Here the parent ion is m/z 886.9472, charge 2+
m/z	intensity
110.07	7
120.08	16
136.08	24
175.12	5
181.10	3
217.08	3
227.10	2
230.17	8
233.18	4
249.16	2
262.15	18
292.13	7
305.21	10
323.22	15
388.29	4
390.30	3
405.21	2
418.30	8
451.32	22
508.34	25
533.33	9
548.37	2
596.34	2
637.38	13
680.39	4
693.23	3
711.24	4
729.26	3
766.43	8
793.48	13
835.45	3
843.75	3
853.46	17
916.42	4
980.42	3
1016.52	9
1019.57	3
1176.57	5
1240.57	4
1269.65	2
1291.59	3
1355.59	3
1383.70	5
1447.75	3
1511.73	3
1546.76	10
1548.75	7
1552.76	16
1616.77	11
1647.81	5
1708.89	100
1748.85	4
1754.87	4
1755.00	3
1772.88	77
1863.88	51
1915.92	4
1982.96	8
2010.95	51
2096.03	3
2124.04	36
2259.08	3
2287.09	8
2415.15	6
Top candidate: (+304.21)-LDFLPEMM(+15.99)VDSR
Confidence in the match: 0.50
Alternatives: (+304.21)-LDFLPEM(+15.99)MVDSR (0.40)
From protein: CUGBP Elav-like family member 2 (LOC103067860, A0A9F2WEA0); Organism: Python bivittatus; Neutral mass: 1771.880 Da
Assigned peaks under the best match: 175.12 y1+; 262.15 y2+; 980.42 y8+; 1240.57 y10+; 1355.59 y11+; 418.30 b1+; 533.33 b2+; 680.39 b3+; 793.48 b4+; 1019.57 b6+; 1511.73 b10+; 916.42 y8-CH4SO+; 1176.57 y10-CH4SO+; 1291.59 y11-CH4SO+; 1447.75 b10-CH4SO+; 390.30 a1+; 1772.88 parent+; 120.08 imm(F); 305.21 intact tag

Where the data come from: Taxonomy: Python bivittatus. The sample: material: heart ventricle tissue; mixed: pooled feeding timepoints (TMT multiplex). The proteins were cleaved with trypsin. Analysis was carried out on Q Exactive HF-X. Peaks come from MaxQuant's processed lists, in which most multiply charged fragments are given as 1+.